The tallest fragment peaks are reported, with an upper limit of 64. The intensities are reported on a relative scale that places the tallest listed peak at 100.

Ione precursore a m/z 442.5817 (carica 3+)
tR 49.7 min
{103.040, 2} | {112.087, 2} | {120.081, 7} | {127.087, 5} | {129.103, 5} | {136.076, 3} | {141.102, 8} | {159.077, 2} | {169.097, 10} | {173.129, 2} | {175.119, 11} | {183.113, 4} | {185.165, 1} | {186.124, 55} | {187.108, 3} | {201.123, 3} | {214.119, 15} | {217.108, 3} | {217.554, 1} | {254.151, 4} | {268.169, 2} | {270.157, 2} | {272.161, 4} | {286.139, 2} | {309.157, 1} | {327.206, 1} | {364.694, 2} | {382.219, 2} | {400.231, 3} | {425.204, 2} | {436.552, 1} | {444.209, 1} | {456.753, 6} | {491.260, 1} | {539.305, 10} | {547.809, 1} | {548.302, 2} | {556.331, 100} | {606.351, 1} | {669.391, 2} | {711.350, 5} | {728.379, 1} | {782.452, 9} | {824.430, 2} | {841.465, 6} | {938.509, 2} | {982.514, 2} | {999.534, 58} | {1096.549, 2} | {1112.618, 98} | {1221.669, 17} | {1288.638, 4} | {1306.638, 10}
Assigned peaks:
* 175.119 = y(1)+ +R
* 556.331 = y(4)+ +PQR
* 728.379 = y(6)+ +GD
* 364.694 = y(6)++
* 841.465 = y(7)+ +L
* 456.753 = y(8)++ +A
* 999.534 = y(9)+ +S
* 1112.618 = y(10)+ +I
* 606.351 = y(11)++ +V
* 214.119 = b(2)+ +NV
* 327.206 = b(3)+ +I
* 539.305 = y(4)-NH3+
* 270.157 = y(4)-NH3++
* 711.350 = y(6)-NH3+
* 824.430 = y(7)-NH3+
* 982.514 = y(9)-NH3+
* 491.260 = y(9)-H2O++
* 547.809 = y(10)-H2O++
* 548.302 = y(10)-NH3++
* 186.124 = a(2)+
* 159.077 = int SA
* 173.129 = int IS-CO
* 183.113 = int IS-H2O
* 201.123 = int IS
* 254.151 = int ISA-H2O
* 272.161 = int ISA
* 286.139 = int LGD
* 382.219 = int PQR
* 112.087 = immonium R-NH3
Peptide: NVISALGDPQRR
Certainty: confident, 99%
Lower-ranked matches: none close
Mods: none
Formula: C55H96N20O18
Theoretical neutral mass: 1324.7211 Da
From protein: Kinesin-like protein KIF7 (KIF7, Q2M1P5)
Position in protein: 284-295
Species: Homo sapiens
Neutral mass: 1324.723 Da
Order not fixed by the main ion series: G7-D8, P9-R11

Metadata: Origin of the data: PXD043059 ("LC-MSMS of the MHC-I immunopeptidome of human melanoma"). The biological source of the sample is Homo sapiens. Prep note: protease digestion skipped. Instrument used: orbitrap.